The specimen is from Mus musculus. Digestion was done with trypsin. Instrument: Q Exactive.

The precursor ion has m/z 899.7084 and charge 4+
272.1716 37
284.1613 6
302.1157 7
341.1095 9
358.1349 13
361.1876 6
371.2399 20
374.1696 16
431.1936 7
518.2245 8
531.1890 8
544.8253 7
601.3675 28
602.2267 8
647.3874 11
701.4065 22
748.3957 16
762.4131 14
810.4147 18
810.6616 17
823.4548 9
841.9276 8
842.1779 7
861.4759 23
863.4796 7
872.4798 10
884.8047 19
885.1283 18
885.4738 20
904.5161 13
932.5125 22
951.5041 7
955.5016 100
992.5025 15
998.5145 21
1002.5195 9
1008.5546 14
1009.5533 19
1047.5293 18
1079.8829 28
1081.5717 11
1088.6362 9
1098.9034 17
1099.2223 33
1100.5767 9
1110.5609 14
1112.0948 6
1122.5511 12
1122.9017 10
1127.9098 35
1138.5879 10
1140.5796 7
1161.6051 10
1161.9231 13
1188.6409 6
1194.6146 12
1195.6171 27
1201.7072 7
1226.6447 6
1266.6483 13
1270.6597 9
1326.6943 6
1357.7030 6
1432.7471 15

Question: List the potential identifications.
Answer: ITSGPFEPDLYK[Dimethyl]SEMEVQDAELK[Dimethyl]ALLQSSASR
Chance of being right: 85%
Not ruled out: none found

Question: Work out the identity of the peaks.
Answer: 748.3957 y(7) | 861.4759 y(8) | 932.5125 y(9) | 1088.6362 y(10) | 544.8253 y(10)++ | 1201.7072 y(11) | 601.3675 y(11)++ | 701.4065 y(13)++ | 872.4798 y(16)++ | 1002.5195 y(18)++ | 1110.5609 y(20)++ | 1188.6409 y(21)++ | 1326.6943 y(23)++ | 884.8047 y(23)+++ | 1432.7471 y(25)++ | 955.5016 y(25)+++ | 998.5145 y(26)+++ | 1047.5293 y(27)+++ | 1079.8829 y(28)+++ | 1098.9034 y(29)+++ | 1127.9098 y(30)+++ | 1161.6051 y(31)+++ | 863.4796 y(16)-H2O++ | 284.1613 b(3)-H2O | 374.1696 int(PFE) | 431.1936 int(GPFE)

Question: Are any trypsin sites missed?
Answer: None.

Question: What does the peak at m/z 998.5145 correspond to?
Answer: m/z 998.5145 is y(26)+++: the last 26 residues (EPDLYKSEMEVQDAELKALLQSSASR), charge 3+.

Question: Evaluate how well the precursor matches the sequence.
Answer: Error in ppm: -2.3 (calculated m/z 899.7105).

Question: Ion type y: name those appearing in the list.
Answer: y7, y8, y9, y10, y11, y13, y16, y18, y20, y21, y23, y25, y26, y27, y28, y29, y30 and y31.